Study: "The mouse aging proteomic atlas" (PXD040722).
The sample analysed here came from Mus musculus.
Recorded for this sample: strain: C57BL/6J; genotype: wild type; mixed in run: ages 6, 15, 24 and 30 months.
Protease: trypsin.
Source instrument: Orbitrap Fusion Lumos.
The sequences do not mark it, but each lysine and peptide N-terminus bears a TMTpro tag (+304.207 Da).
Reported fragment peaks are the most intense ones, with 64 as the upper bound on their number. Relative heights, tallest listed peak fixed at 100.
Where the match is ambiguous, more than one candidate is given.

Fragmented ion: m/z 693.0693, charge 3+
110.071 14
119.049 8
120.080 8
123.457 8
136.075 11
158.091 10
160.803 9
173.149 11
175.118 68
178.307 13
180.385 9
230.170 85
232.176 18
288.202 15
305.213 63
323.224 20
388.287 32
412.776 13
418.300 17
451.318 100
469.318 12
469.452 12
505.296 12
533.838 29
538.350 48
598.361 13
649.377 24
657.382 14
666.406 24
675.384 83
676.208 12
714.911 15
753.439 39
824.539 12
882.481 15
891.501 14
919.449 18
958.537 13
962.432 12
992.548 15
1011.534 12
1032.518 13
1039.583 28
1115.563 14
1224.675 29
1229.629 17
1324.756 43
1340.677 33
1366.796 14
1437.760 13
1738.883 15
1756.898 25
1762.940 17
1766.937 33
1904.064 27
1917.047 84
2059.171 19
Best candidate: KSLEEESQSK (very strong)
Chemical formula: C71[13C]21H156N16[15N]6O30; Theoretical neutral mass: 2076.1884 Da; Bonds covered: 9 of 9; From protein: Periplakin (Ppl, Q9R269); Position in protein: 1520-1529; Measured neutral mass: 2076.186 Da; Stretches of unproven order: none
Fragment matches:
| m/z | ion |
|---|---|
| 305.213 | tag ion |
| 412.776 | b2²⁺ |
| 451.318 | y1 |
| 469.318 | b3²⁺ |
| 533.838 | b4²⁺ |
| 538.350 | y2 |
| 598.361 | b5²⁺ |
| 649.377 | y3-NH3 |
| 666.406 | y3 |
| 753.439 | y4 |
| 824.539 | b2 |
| 882.481 | y5 |
| 1324.756 | b6 |
| 1340.677 | y9 |